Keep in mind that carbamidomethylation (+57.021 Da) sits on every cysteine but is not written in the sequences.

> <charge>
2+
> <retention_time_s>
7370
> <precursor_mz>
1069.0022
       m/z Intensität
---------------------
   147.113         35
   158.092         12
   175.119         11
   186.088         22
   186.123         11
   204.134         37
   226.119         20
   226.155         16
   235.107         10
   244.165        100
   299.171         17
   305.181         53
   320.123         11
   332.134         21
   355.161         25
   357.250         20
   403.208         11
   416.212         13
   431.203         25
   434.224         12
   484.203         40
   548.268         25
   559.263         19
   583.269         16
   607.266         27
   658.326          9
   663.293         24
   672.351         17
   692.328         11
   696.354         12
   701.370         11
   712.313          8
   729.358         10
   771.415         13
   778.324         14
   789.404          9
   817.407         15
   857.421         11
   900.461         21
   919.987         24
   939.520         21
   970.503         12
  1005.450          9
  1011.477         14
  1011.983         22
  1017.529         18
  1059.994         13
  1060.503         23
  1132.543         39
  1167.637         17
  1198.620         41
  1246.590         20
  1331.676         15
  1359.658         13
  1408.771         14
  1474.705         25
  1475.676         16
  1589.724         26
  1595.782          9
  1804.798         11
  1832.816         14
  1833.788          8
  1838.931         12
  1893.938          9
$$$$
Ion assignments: 147.113 (y_1) | 204.134 (y_2) | 305.181 (y_3) | 434.224 (y_4) | 548.268 (y_5) | 663.293 (y_6) | 778.324 (y_7) | 1005.450 (y_9) | 1011.477 (y_18++) | 320.123 (b_3) | 607.266 (b_5) | 817.407 (b_7) | 1017.529 (b_9) | 1132.543 (b_10) | 1246.590 (b_11) | 1359.658 (b_12) | 1474.705 (b_13) | 1589.724 (b_14) | 1832.816 (b_16) | 186.123 (y_2-H2O) | 416.212 (y_4-H2O) | 235.107 (a_2) | 789.404 (a_7) | 1331.676 (a_12) | 1059.994 (precursor-H2O++) | 1011.983 (y_18++ isotope) | 1060.503 (precursor-H2O++ isotope)
Shortlist:
  DFGMRPISLDNIDDNETGK - very strong
Mass error: +4.9 ppm; Species: Caenorhabditis elegans; Observed mass: 2135.990 Da

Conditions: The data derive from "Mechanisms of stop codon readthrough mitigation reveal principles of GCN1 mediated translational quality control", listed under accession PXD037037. The study covers Caenorhabditis elegans and Homo sapiens. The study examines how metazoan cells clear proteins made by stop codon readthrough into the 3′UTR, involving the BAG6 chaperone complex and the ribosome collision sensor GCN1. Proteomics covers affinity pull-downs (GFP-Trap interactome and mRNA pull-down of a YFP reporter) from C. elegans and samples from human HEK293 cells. The enzyme used for digestion was trypsin. Peptides were fragmented with HCD and the spectra were recorded on Q Exactive HF.